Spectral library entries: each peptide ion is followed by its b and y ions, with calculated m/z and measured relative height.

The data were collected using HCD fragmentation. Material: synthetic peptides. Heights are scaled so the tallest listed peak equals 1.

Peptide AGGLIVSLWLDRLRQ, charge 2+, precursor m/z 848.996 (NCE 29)
147.076,0.51 [y1]
299.171,0.16 [b4]
412.255,0.11 [b5]
511.324,0.12 [b6]
572.363,0.44 [y4]
593.838,0.11 [y9²⁺]
775.962,0.60 [b14²⁺]
784.967,1.00 [y13²⁺]
1125.630,0.16 [b11]

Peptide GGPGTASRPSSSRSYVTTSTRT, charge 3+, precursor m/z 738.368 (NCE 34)
115.050,0.06 [b2]
120.066,0.17 [y1]
212.103,0.13 [b3]
269.124,0.16 [b4]
370.172,0.09 [b5]
464.246,0.11 [y4]
565.294,0.24 [y5]
586.307,0.09 [y10²⁺]
599.800,0.49 [b13²⁺]
629.823,0.15 [y11²⁺]
643.316,0.14 [b14²⁺]
666.342,0.51 [y6]
673.339,0.07 [y12²⁺]
684.342,0.40 [b8]
724.847,0.09 [b15²⁺]
765.381,1.00 [y14²⁺]
824.906,0.11 [b17²⁺]
875.429,0.22 [b18²⁺]
918.945,0.20 [b19²⁺]
928.473,0.24 [y8]
955.459,0.27 [b11]
969.469,0.16 [b20²⁺]
1015.505,0.31 [y9]

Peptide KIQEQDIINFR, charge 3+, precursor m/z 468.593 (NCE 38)
175.119,0.24 [y1]
242.186,0.06 [b2]
250.147,0.01 [b4²⁺]
275.161,0.01 [y4²⁺]
314.177,0.01 [b5²⁺]
322.187,0.14 [y2]
331.703,0.01 [y5²⁺]
370.245,0.11 [b3]
371.690,0.01 [b6²⁺]
436.230,0.73 [y3]
499.287,0.09 [b4]
549.314,1.00 [y4]
627.346,0.03 [b5]
638.338,0.01 [y10²⁺]
662.398,0.11 [y5]
742.373,0.32 [b6]
777.425,0.08 [y6]
855.457,0.02 [b7]
905.484,0.01 [y7]

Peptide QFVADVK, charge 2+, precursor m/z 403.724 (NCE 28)
147.113,0.30 [y1]
246.181,1.00 [y2]
266.160,0.10 [y5²⁺]
276.134,0.06 [b2]
339.695,0.01 [y6²⁺]
361.208,0.16 [y3]
375.203,0.02 [b3]
432.245,0.59 [y4]
446.240,0.01 [b4]
531.314,0.45 [y5]
561.267,0.01 [b5]
660.335,0.01 [b6]
678.382,0.06 [y6]

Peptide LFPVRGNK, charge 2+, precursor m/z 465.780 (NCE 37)
147.113,0.07 [y1]
261.156,0.05 [y2]
261.160,0.05 [b2]
287.177,0.01 [y5²⁺]
318.177,0.04 [y3]
335.703,0.41 [y6²⁺]
335.705,0.41 [b6²⁺]
409.238,0.04 [y7²⁺]
474.278,0.04 [y4]
573.347,0.11 [y5]
670.399,1.00 [y6]
670.404,1.00 [b6]
784.446,0.01 [b7]
817.468,0.04 [y7]

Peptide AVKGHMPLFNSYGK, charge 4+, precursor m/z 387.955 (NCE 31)
147.113,0.42 [y1]
165.101,0.03 [b5³⁺]
171.113,0.25 [b2]
184.102,0.01 [y3²⁺]
204.134,1.00 [y2]
227.618,0.05 [y4²⁺]
247.148,0.04 [b5²⁺]
312.668,0.11 [b6²⁺]
356.229,0.01 [b4]
361.194,0.13 [b7²⁺]
367.198,0.36 [y3]
417.736,0.25 [b8²⁺]
454.230,0.41 [y4]
463.243,0.01 [y8²⁺]
491.271,0.08 [b9²⁺]
493.288,0.34 [b5]
568.273,0.08 [y5]
624.329,0.34 [b6]
721.381,0.02 [b7]
834.465,0.09 [b8]
925.478,0.01 [y8]

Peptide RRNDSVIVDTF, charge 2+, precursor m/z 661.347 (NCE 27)
166.086,0.26 [y1]
267.134,0.36 [y2]
313.210,0.02 [b2]
364.694,0.02 [b6²⁺]
382.161,0.01 [y3]
421.236,0.05 [b7²⁺]
427.252,0.01 [b3]
470.770,0.09 [b8²⁺]
481.229,0.02 [y4]
528.283,1.00 [b9²⁺]
542.279,0.15 [b4]
578.807,0.10 [b10²⁺]
594.313,0.01 [y5]
629.311,0.01 [b5]
780.414,0.04 [y7]

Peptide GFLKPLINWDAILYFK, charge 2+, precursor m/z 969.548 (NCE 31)
147.113,0.32 [y1]
205.097,0.67 [b2]
294.181,0.50 [y2]
318.181,0.23 [b3]
446.276,0.02 [b4]
457.245,0.43 [y3]
543.329,0.08 [b5]
570.329,0.32 [y4]
592.827,0.13 [b10²⁺]
628.345,0.09 [b11²⁺]
656.413,0.09 [b6]
683.413,0.09 [y5]
684.887,0.02 [b12²⁺]
746.914,0.12 [y12²⁺]
754.450,0.25 [y6]
769.497,0.13 [b7]
810.961,0.18 [y13²⁺]
869.477,0.16 [y7]
883.540,0.09 [b8]
896.495,0.02 [b15²⁺]
1055.556,0.11 [y8]
1169.599,0.23 [y9]
1184.646,0.03 [b10]
1255.683,0.13 [b11]
1282.683,0.14 [y10]
1368.767,0.09 [b12]
1395.767,0.08 [y11]
1481.851,0.06 [b13]
1492.820,1.00 [y12]
1620.915,0.06 [y13]